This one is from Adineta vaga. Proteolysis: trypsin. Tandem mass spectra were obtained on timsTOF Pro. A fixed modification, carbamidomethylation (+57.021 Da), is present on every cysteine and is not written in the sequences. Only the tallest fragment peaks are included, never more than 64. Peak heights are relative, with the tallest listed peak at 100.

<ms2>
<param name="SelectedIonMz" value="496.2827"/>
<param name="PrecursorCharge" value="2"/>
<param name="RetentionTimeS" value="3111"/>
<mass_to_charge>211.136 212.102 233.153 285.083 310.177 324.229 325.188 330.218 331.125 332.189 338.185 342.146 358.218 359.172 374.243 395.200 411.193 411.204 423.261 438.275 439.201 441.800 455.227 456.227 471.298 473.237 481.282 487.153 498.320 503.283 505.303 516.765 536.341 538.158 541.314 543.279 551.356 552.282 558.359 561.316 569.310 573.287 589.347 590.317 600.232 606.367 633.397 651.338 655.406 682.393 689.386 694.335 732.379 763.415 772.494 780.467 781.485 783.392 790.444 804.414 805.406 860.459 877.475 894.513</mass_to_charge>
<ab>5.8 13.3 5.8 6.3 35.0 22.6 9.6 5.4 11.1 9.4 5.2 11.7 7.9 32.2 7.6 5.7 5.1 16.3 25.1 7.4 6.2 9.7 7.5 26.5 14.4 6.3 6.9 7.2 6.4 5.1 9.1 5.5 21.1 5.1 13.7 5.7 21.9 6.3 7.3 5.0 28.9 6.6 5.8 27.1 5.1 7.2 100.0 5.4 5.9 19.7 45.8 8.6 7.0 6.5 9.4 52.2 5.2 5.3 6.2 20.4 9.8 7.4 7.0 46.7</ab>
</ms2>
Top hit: PNFPILYK
Probability correct: 50%
Close rivals: PNFPIIYK (50%)
Leucine and isoleucine cannot be told apart here.
Neutral mass: 990.551 Da
Ion assignments, taking the likeliest candidate:
  310.177 y2
  423.261 y3
  536.341 y4
  633.397 y5
  780.467 y6
  894.513 y7
  212.102 b2
  359.172 b3
  456.227 b4
  569.310 b5
  682.393 b6
  877.475 y7-NH3
  342.146 b3-NH3
  439.201 b4-NH3
  552.282 b5-NH3
  541.314 a5
  324.229 int(PIL)
  471.298 int(FPIL)